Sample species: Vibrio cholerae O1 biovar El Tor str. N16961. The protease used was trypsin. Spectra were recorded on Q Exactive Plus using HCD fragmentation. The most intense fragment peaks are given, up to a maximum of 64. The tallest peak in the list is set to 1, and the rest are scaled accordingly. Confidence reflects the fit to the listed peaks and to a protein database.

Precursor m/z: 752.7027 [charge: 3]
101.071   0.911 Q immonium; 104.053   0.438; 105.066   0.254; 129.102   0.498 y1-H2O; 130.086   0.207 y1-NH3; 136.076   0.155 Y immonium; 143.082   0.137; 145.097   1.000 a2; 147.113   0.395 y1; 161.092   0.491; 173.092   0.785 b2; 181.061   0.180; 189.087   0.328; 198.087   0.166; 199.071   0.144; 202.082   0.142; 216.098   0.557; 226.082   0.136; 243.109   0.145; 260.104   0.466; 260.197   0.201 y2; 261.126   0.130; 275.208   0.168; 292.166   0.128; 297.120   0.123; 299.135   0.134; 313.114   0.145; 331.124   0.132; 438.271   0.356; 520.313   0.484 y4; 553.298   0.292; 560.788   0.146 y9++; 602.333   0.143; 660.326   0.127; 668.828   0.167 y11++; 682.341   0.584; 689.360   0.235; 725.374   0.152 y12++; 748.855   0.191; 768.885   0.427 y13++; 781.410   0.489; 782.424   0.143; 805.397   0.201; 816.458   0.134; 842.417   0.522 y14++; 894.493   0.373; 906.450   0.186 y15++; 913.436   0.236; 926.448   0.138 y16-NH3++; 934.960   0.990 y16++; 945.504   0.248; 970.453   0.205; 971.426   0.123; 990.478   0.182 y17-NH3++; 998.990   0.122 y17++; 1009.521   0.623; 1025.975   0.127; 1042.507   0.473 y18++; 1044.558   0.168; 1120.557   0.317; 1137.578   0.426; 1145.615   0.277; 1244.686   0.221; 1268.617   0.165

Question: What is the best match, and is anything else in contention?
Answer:
- TASQGQFSITDRDNNTPYIK | 99%

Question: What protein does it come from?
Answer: Periplasmic protein (VC_A0167, Q9KMZ9), residues 229 to 248.

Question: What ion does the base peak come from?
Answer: m/z 145.097, ion a2, the first 2 residues (TA), charge 1+, minus CO.